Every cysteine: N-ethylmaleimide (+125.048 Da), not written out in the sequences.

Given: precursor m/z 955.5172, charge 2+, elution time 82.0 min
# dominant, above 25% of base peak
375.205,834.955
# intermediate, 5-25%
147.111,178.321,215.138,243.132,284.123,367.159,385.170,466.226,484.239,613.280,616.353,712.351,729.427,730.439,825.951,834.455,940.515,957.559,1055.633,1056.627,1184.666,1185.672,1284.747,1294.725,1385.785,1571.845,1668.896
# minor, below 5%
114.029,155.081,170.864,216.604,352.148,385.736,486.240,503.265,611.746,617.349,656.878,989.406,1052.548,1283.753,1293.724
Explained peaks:
147.111  y1
215.138  a2
243.132  b2
284.123  int. EPG
375.205  y3
385.170  int. PGET
484.239  int. PGETV
486.240  y4-NH3
503.265  y4
613.280  int. PGETVE
616.353  y5
729.427  y6
825.951  y15-NH3++
834.455  y15++
1055.633  y9
1184.666  y10
1283.753  y11
Proposed peptide: IEPGETVEVQVLLQPMK (prob. 99%)
PTMs: none
Calculated mass: 1909.0231 Da
Bond coverage: 9 of 16
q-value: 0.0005
Measured neutral mass: 1909.020 Da
Stretches of unproven order: I1-E2, P3-T6, V9-V11, P15-M16

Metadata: Species listed for the study: Yarrowia lipolytica and Rhodotorula toruloides. The sample: strain: IFO0880; material: cells; method: label-free data-dependent acquisition, Orbitrap Fusion Lumos. Digest: trypsin. The peptide ions were fragmented by HCD.